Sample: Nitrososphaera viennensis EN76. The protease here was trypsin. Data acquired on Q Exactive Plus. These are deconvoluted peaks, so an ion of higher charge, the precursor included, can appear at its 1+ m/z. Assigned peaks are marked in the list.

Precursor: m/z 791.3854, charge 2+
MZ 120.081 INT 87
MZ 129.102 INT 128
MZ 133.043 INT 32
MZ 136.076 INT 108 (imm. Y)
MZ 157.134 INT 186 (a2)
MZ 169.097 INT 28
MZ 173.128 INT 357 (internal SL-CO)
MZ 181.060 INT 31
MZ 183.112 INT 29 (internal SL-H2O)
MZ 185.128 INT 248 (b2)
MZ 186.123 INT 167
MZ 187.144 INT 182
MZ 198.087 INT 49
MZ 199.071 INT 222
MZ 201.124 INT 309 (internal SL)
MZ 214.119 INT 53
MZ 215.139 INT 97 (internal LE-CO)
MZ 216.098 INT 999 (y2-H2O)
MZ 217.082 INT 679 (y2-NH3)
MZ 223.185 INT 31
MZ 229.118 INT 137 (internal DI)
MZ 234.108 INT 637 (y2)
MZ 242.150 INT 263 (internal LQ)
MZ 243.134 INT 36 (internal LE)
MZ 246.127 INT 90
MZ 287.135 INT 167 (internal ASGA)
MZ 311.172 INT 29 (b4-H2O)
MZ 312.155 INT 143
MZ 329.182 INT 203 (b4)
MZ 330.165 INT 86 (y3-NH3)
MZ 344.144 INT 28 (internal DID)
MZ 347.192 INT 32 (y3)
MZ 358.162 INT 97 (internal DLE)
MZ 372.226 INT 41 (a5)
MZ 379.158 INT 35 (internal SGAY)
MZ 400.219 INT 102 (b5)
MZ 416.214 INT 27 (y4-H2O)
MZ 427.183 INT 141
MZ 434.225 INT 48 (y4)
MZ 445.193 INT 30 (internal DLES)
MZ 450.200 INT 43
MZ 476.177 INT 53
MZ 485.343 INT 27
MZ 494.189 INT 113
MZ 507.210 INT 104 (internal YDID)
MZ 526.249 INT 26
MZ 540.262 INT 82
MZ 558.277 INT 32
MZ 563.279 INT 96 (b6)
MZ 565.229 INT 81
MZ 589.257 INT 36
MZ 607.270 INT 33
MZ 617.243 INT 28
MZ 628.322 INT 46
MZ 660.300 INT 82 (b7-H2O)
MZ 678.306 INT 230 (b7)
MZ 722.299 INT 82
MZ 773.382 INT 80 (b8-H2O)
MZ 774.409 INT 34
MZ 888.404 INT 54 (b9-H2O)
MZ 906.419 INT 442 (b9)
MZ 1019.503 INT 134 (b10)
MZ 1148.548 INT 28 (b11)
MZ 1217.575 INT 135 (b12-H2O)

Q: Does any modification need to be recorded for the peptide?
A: No modifications to list.

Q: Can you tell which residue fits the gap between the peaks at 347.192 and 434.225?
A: The separation is 87.033, consistent with serine (S) at residue mass 87.032.

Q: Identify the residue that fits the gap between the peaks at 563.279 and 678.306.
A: The gap amounts to 115.027; the matching residue is aspartate (D) at residue mass 115.027.

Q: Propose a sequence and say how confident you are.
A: IASGAYDIDLESLQS
How sure: firm

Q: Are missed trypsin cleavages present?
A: Zero missed sites.

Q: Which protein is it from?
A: 50S ribosomal protein L37Ae (rpl37ae, A0A060HFQ1), residues 54 to 68.